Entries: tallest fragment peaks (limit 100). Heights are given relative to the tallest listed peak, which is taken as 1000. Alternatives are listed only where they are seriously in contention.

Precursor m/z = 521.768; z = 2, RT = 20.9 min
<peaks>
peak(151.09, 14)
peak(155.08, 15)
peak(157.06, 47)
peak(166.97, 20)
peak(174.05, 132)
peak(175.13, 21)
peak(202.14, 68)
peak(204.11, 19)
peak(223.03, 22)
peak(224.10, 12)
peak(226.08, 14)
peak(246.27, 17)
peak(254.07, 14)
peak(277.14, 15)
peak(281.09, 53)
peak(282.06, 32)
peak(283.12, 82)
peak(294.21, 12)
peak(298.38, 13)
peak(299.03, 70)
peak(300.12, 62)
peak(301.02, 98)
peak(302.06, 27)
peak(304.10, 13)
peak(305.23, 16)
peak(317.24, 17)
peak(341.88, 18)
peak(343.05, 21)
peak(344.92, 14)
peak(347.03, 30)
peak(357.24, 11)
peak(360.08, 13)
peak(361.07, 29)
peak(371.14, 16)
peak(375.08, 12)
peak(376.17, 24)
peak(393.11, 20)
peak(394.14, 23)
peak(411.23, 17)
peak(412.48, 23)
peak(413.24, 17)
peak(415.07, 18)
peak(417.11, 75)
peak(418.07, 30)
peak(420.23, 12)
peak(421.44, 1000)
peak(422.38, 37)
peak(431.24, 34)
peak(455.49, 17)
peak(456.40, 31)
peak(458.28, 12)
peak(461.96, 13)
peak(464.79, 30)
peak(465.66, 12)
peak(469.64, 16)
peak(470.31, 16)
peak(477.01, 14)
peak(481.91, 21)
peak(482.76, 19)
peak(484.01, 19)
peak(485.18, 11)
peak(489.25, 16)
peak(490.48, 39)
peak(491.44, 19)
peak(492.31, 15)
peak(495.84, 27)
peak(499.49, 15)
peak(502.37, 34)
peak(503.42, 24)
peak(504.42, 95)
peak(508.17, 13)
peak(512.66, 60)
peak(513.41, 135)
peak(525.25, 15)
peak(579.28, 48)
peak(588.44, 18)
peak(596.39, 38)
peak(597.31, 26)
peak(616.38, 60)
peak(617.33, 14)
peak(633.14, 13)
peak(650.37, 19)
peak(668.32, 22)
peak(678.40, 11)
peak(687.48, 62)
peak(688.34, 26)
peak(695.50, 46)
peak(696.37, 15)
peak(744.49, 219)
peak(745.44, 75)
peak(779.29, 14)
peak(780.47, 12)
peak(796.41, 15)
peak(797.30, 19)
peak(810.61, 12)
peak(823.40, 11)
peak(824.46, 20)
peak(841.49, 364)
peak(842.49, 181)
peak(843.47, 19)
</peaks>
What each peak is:
y4	431.24
y5	502.37
y6	616.38
y7	687.48
y8	744.49
y9	841.49
y9(2+)	421.44
b2	202.14
b3	299.03
b3-H2O	281.09
a2	174.05
y6 13C	617.33
y7 13C	688.34
y8 13C	745.44
y9 13C	842.49
Possible peptides: {"NSPGANANAVK": 0.99}
Chemical formula: C42H71N15O16; Theoretical neutral mass: 1041.5203 Da; Bond coverage: 6 of 10; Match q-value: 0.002; Precursor neutral mass: 1041.521 Da; Specificity: one end was not made by the enzyme; Order not shown by the fragments: N1-S2, N8-K11

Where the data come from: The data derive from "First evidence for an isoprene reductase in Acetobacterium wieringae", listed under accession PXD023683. Protein cleavage by trypsin. For these measurements the instrument was Orbitrap Fusion Lumos and fragmentation was done by HCD. MS2 resolution: low (0.5 m/z tolerance).